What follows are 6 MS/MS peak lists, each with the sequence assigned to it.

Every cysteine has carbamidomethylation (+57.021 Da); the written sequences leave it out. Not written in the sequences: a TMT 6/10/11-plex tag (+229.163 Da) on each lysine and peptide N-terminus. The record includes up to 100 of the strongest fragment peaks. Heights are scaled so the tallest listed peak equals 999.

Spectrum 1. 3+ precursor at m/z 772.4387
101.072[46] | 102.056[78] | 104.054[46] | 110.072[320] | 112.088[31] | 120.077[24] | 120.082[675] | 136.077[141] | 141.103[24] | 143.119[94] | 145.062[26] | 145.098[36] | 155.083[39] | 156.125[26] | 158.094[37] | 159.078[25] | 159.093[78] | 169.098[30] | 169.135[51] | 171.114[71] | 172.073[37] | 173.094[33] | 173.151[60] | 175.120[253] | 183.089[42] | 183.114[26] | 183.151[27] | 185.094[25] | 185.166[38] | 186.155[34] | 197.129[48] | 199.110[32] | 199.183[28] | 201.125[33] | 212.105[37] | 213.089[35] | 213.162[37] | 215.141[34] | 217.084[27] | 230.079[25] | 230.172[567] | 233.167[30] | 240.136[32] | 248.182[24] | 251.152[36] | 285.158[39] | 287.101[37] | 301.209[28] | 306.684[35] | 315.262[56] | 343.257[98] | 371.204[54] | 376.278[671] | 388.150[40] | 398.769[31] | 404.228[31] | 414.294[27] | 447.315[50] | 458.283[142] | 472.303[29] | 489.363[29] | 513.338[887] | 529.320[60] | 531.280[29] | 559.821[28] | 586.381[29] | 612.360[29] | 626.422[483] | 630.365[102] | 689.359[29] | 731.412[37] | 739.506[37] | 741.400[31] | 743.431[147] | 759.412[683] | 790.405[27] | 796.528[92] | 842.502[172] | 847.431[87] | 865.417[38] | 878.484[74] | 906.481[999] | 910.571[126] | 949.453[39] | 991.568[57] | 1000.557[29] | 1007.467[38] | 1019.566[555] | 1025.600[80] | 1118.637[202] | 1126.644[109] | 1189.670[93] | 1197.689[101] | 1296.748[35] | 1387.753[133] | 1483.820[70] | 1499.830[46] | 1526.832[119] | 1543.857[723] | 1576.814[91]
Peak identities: 376.278 [y1 +K], 513.338 [y2 +H], 626.422 [y3 +L], 739.506 [y4 +I], 796.528 [y5 +G], 398.769 [y5++], 910.571 [y6 +N], 1025.600 [y7 +D], 1126.644 [y8 +T], 1197.689 [y9 +A], 1296.748 [y10 +V], 343.257 [b1 +L], 458.283 [b2 +D], 529.320 [b3 +A], 630.365 [b4 +T], 759.412 [b5 +E], 906.481 [b6 +F], 1019.566 [b7 +I], 1118.637 [b8 +V], 1189.670 [b9 +A], 1576.814 [b13], 612.360 [b4-H2O], 741.400 [b5-H2O], 315.262 [a1], 731.412 [a5], 878.484 [a6], 991.568 [a7], 143.119 [internal VA-CO], 145.098 [internal AT-CO], 155.083 [internal AT-H2O], 171.114 [internal VA], 172.073 [internal NG], 173.094 [internal AT], 185.166 [internal IV-CO], 213.162 [internal IV], 217.084 [internal TD], 230.079 [internal DN], 251.152 [internal LH], 285.158 [internal NGI], 287.101 [internal DNG], 388.150 [internal TDNG], 102.056 [imm. E], 110.072 [imm. H], 120.082 [imm. F], 230.172 [cleaved tag]
Suggested sequence: LDATEFIVATDNGILHK
Chance of being right: 0.99
Backbone bonds with an ion: 16 of 16
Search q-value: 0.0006
Order taken from the database: none

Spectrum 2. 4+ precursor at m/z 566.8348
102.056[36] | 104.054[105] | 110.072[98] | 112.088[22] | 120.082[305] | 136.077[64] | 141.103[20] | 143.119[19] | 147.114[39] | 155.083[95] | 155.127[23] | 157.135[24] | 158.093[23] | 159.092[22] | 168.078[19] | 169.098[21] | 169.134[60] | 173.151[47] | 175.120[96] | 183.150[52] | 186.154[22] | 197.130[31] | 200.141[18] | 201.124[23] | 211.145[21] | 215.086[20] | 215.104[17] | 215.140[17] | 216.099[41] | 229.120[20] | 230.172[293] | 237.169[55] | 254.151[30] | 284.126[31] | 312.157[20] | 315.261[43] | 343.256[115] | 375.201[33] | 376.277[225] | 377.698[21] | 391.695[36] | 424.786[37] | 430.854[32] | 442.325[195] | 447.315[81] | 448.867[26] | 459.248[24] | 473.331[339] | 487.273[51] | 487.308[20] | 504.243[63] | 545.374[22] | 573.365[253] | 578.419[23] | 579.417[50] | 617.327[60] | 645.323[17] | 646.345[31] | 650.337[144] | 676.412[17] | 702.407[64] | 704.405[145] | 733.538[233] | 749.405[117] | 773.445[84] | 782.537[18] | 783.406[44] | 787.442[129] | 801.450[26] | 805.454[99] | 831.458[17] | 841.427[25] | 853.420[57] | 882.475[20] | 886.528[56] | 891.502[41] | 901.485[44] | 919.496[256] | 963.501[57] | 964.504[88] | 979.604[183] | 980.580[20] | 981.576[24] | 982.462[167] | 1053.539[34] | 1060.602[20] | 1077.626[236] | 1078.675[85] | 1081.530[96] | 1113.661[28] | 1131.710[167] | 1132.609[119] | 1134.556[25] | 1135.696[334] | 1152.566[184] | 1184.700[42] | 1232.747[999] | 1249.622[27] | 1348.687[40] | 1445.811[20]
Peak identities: 376.277 [y1 +K], 733.538 [y2 +K], 424.786 [y3++ +D], 979.604 [y4 +M], 1078.675 [y5 +V], 1135.696 [y6 +G], 1232.747 [y7 +P], 343.256 [b1 +L], 442.325 [b2 +V], 573.365 [b3 +M], 704.405 [b4 +M], 805.454 [b5 +T], 919.496 [b6 +N], 787.442 [b5-H2O], 901.485 [b6-H2O], 315.261 [a1], 545.374 [a3], 676.412 [a4], 891.502 [a6], 155.083 [internal PG], 183.150 [internal IP-CO], 211.145 [internal IP], 216.099 [internal TN], 254.151 [internal PGV], 104.054 [imm. M], 230.172 [cleaved tag]
Suggested sequence: LVMMTNIPGVMDKK
Chance of being right: 0.99
Backbone bonds with an ion: 13 of 13
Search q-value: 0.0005
Order taken from the database: none

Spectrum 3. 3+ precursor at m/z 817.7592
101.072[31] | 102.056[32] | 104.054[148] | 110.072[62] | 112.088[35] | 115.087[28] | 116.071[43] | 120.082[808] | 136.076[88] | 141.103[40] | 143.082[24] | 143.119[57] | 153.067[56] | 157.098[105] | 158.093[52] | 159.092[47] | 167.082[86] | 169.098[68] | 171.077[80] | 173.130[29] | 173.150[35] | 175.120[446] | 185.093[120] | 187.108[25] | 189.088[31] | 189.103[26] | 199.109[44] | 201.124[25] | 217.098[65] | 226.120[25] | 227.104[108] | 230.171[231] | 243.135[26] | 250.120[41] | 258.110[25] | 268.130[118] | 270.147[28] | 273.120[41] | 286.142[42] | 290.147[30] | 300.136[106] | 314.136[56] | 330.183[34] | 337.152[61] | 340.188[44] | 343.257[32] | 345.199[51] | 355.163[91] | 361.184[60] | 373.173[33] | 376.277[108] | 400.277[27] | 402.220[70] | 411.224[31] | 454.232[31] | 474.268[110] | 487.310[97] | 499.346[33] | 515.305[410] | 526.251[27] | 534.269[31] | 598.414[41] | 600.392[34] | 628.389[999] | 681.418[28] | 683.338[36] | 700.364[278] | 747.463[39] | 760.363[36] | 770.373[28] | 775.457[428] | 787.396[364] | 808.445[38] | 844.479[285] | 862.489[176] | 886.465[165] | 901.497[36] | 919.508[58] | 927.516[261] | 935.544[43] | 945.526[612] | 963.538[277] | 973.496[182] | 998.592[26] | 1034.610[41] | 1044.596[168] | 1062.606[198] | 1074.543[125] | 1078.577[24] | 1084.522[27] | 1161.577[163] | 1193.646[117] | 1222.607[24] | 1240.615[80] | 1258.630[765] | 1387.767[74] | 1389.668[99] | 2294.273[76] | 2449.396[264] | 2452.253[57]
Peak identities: 175.120 [y1 +R], 290.147 [y2 +D], 361.184 [y3 +A], 474.268 [y4 +I], 700.364 [y6 +PE], 787.396 [y7 +S], 886.465 [y8 +V], 973.496 [y9 +S], 1074.543 [y10 +T], 1161.577 [y11 +S], 1258.630 [y12 +P], 1389.668 [y13 +M], 345.199 [b1 +D], 402.220 [b2 +G], 515.305 [b3 +I], 628.389 [b4 +L], 775.457 [b5 +F], 862.489 [b6 +S], 963.538 [b7 +T], 1062.606 [b8 +V], 1193.646 [b9 +M], 158.093 [y1-NH3], 273.120 [y2-NH3], 683.338 [y6-NH3], 770.373 [y7-NH3], 1240.615 [y12-H2O], 844.479 [b6-H2O], 945.526 [b7-H2O], 1044.596 [b8-H2O], 487.310 [a3], 600.392 [a4], 747.463 [a5], 935.544 [a7], 1034.610 [a8], 157.098 [internal PS-CO], 167.082 [internal PS-H2O], 169.098 [internal SV-H2O], 171.077 [internal ST-H2O], 173.130 [internal TV-CO], 185.093 [internal PS], 187.108 [internal SV], 189.088 [internal ST], 199.109 [internal PE-CO], 201.124 [internal TV], 227.104 [internal PE], 243.135 [internal EI], 268.130 [internal PST-H2O], 286.142 [internal PST], 314.136 [internal SPE], 340.188 [internal PEI], 373.173 [internal PSTS], 411.224 [internal PEIA], 526.251 [internal PEIAD], 102.056 [imm. E], 104.054 [imm. M], 112.088 [imm. R-NH3], 120.082 [imm. F], 230.171 [cleaved tag]
Suggested sequence: DGILFSTVMPSTSVSPEIADR
Chance of being right: 0.99
Backbone bonds with an ion: 19 of 20
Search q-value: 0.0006
Order taken from the database: P16-E17

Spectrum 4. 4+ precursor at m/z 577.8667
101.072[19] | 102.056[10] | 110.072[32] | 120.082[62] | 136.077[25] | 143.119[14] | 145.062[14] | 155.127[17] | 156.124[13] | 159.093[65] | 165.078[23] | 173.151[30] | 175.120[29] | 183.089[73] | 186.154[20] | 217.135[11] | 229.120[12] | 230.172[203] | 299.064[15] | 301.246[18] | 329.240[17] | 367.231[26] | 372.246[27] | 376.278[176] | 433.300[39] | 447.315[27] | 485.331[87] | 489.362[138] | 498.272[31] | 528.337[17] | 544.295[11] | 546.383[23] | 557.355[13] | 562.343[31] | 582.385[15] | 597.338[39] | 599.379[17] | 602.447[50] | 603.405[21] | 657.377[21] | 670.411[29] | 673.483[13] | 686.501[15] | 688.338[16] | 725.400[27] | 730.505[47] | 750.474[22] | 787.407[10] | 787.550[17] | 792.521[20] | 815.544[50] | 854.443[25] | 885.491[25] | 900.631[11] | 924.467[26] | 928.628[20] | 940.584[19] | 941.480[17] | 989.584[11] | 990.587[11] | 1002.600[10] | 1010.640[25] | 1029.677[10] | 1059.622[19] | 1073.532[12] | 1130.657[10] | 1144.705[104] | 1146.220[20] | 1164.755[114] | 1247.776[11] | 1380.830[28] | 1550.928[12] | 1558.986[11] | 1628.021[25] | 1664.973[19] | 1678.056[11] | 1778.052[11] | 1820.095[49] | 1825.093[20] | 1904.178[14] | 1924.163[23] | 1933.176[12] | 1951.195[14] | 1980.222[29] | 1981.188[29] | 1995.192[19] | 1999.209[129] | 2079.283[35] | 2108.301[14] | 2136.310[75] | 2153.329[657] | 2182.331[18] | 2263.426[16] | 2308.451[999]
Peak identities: 376.278 [y1 +K], 489.362 [y2 +I], 603.405 [y3 +N], 750.474 [y4 +F], 1164.755 [y6 +GK], 1380.830 [y8 +TD], 1980.222 [y11 +KEL], 329.240 [b1 +V], 686.501 [b2 +K], 815.544 [b3 +E], 928.628 [b4 +L], 1029.677 [b5 +T], 1144.705 [b6 +D], 1558.986 [b8 +GK], 1820.095 [b10 +FN], 1933.176 [b11 +I], 367.231 [y4-NH3++], 301.246 [a1], 787.550 [a3], 900.631 [a4], 2308.451 [precursor], 102.056 [imm. E], 120.082 [imm. F], 230.172 [cleaved tag]
Suggested sequence: VKELTDGKFNIK
Chance of being right: 0.99
Backbone bonds with an ion: 10 of 11
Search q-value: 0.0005
Order taken from the database: G7-K8

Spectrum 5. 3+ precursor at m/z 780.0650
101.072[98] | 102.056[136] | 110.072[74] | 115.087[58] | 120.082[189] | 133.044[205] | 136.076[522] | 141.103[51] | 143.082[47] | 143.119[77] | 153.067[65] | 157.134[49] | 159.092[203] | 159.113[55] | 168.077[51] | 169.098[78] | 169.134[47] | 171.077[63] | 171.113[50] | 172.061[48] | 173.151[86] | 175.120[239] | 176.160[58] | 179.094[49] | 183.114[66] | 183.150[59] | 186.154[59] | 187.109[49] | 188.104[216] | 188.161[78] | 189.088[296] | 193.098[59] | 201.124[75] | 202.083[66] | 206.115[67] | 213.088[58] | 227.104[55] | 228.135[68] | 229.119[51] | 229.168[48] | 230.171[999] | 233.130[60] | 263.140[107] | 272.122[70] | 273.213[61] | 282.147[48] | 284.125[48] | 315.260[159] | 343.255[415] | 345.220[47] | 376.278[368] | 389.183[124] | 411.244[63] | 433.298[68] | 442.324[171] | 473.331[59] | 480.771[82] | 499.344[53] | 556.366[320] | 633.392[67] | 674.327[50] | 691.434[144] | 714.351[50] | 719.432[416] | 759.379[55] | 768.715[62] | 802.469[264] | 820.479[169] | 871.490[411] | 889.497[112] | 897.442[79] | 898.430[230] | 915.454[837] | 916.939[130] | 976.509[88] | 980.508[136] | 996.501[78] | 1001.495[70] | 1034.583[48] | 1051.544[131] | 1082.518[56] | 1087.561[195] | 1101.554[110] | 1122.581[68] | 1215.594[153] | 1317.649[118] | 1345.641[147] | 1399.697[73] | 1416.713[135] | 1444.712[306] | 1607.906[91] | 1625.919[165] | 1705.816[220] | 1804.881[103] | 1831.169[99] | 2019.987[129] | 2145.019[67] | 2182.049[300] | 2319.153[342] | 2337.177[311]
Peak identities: 376.278 [y1 +K], 633.392 [y3 +AW], 976.509 [y6 +PMD], 871.490 [b6], 1087.561 [b8 +TD], 1215.594 [b9 +Q], 1705.816 [b13], 2019.987 [y15-H2O], 1345.641 [b10-NH3], 273.213 [a1], 101.072 [imm. Q], 102.056 [imm. E], 120.082 [imm. F], 159.092 [imm. W], 230.171 [cleaved tag]
Suggested sequence: AGEIDRTDQFPMDAWK
Chance of being right: 0.90
Backbone bonds with an ion: 6 of 15
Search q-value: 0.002
Order taken from the database: A1-R6, T7-D8, P11-D13, A14-W15

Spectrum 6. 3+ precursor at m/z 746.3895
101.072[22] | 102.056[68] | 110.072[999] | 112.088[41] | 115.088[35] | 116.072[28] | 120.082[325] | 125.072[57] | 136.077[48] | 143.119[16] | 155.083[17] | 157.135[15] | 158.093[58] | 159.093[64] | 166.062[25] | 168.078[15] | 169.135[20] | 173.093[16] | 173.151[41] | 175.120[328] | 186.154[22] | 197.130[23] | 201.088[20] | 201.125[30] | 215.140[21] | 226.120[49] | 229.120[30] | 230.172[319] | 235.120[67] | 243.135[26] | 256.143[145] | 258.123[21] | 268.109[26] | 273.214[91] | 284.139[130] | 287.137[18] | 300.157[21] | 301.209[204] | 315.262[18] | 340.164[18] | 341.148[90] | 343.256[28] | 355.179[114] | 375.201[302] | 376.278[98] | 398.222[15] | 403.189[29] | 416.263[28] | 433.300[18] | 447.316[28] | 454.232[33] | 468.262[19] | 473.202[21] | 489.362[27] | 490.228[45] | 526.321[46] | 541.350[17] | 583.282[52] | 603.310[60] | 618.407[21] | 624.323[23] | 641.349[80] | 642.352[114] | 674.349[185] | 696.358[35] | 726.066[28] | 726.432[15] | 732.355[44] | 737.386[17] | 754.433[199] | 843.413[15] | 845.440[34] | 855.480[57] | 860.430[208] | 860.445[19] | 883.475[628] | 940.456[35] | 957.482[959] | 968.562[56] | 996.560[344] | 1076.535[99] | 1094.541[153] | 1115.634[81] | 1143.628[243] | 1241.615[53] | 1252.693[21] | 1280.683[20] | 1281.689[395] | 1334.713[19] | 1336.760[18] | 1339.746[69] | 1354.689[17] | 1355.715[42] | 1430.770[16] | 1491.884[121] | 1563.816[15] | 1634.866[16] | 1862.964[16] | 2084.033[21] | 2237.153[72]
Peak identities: 175.120 [y1 +R], 375.201 [y3 +AE], 490.228 [y4 +D], 603.310 [y5 +L], 674.349 [y6 +A], 860.430 [y7 +W], 957.482 [y8 +P], 1094.541 [y9 +H], 1241.615 [y10 +F], 1354.689 [y11 +L], 301.209 [b1 +A], 526.321 [b3 +PQ], 641.349 [b4 +D], 754.433 [b5 +L], 883.475 [b6 +E], 996.560 [b7 +L], 1143.628 [b8 +F], 1280.683 [b9 +H], 1563.816 [b11 +PW], 1634.866 [b12 +A], 1862.964 [b14 +LD], 158.093 [y1-NH3], 287.137 [y2-NH3], 473.202 [y4-NH3], 843.413 [y7-NH3], 940.456 [y8-NH3], 1076.535 [y9-H2O], 624.323 [b4-NH3], 273.214 [a1], 855.480 [a6], 968.562 [a7], 1115.634 [a8], 1252.693 [a9], 2237.153 [precursor], 173.093 [internal AE-CO], 201.088 [internal AE], 201.125 [internal DL-CO], 215.140 [internal LE-CO], 226.120 [internal PQ], 229.120 [internal DL], 235.120 [internal HP], 243.135 [internal LE], 256.143 [internal PW-CO], 258.123 [internal WA], 284.139 [internal PW], 300.157 [internal ALD], 341.148 [internal PQD], 355.179 [internal PWA], 398.222 [internal LFH], 454.232 [internal PQDL], 468.262 [internal PWAL], 696.358 [internal PQDLEL], 101.072 [imm. Q], 102.056 [imm. E], 110.072 [imm. H], 112.088 [imm. R-NH3], 120.082 [imm. F], 159.093 [imm. W], 230.172 [cleaved tag]
Suggested sequence: APQDLELFHPWALDAER
Chance of being right: 0.99
Backbone bonds with an ion: 14 of 16
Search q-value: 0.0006
Order taken from the database: P2-Q3, A15-E16

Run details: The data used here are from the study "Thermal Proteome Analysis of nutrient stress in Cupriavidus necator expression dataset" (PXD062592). This sample is of Cupriavidus necator H16 origin. Proteins were cut into peptides with trypsin. Tandem mass spectra were obtained on Q Exactive. Fragment peaks have been charge-reduced to 1+ wherever their charge could be determined.